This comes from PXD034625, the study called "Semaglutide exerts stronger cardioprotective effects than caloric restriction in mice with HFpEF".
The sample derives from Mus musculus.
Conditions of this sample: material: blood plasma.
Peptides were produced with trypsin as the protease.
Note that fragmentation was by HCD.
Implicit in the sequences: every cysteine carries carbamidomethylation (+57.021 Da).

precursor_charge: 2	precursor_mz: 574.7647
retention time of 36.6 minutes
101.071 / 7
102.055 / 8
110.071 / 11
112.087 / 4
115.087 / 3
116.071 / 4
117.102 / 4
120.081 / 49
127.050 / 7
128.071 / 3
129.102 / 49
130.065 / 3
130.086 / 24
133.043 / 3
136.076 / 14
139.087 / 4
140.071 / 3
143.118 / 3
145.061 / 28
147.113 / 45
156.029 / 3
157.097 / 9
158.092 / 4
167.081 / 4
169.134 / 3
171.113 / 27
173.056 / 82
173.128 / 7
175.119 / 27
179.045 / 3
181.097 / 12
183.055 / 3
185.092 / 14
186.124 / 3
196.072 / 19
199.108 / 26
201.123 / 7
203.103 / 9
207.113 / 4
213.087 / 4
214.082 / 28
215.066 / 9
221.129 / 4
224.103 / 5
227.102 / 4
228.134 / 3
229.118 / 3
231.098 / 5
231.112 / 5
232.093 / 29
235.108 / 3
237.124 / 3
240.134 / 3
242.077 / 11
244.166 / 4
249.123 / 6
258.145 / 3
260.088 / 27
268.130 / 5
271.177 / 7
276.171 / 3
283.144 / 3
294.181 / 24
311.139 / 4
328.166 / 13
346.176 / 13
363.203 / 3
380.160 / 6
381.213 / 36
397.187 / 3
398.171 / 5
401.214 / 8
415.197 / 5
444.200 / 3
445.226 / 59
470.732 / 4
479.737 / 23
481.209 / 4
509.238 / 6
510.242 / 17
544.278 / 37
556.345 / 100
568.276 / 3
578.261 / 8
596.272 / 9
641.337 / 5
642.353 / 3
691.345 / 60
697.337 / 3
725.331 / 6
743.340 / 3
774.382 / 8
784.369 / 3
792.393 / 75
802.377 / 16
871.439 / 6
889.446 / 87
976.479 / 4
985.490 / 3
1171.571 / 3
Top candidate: DGSPTFYSFK (prob. 0.99)
PTMs: none
Error: -3.3 ppm
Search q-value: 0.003
Protein match: Kininogen-1 (Kng1, O08677)
Location: 66-75
Taxon: Mus musculus
Neutral mass: 1147.515 Da
Termini: one end was not made by the enzyme
Residues whose order the peaks leave open: D1-G2
Fragment matches:
Imm-F 120.081
y(1)-H2O 129.102
y(1)-NH3 130.086
Imm-Y 136.076
a(2) 145.061
y(1) 147.113
int(SP-CO) 157.097
int(SP-H2O) 167.081
int(PT-CO) 171.113
b(2) 173.056
int(PT-H2O) 181.097
int(SP) 185.092
int(PT) 199.108
int(SF-CO) 207.113
int(TF-CO) 221.129
int(TF-H2O) 231.112
a(3) 232.093
int(SF) 235.108
b(3)-H2O 242.077
int(TF) 249.123
b(3) 260.088
y(2)-H2O 276.171
int(FY-CO) 283.144
y(2) 294.181
int(FY) 311.139
y(5)^2 346.176
y(3)-H2O 363.203
int(FYS-H2O) 380.160
y(3) 381.213
int(FYS) 398.171
y(7)^2 445.226
y(8)-H2O^2 479.737
int(PTFY) 509.238
y(4) 544.278
int(PTFYS) 596.272
y(5) 691.345
int(PTFYSF) 743.340
y(6)-H2O 774.382
y(6) 792.393
y(7)-H2O 871.439
y(7) 889.446
y(8) 976.479